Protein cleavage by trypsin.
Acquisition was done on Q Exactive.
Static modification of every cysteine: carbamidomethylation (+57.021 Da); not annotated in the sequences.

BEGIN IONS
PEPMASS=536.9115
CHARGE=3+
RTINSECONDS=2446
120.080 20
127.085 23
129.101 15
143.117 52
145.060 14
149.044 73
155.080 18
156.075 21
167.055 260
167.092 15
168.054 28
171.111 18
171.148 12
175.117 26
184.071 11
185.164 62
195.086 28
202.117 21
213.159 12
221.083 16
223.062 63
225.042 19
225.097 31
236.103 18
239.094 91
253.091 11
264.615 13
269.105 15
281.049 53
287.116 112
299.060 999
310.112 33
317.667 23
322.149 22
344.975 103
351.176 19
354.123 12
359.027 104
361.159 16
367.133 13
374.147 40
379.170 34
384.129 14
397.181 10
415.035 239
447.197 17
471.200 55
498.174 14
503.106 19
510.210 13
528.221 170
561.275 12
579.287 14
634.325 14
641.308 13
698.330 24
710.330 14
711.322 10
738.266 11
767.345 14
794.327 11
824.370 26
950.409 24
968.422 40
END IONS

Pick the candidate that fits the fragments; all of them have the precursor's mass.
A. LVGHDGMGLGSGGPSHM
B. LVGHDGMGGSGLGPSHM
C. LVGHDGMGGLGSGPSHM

The peptide is LVGHDGMGGSGLGPSHM (B).

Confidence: very high, 99%
Annotation: 287.12 y2, 374.15 y3, 471.20 y4, 236.10 y4++, 528.22 y5, 264.62 y5++, 641.31 y6, 698.33 y7, 213.16 b2, 579.29 b6, 710.33 b7, 767.35 b8, 824.37 b9, 968.42 b11, 269.11 y2-H2O, 510.21 y5-H2O, 561.28 b6-H2O, 447.20 b10-H2O++, 950.41 b11-H2O, 185.16 a2, 310.11 GHD internal, 322.15 PSH internal, 367.13 GHDG internal, 379.17 GPSH internal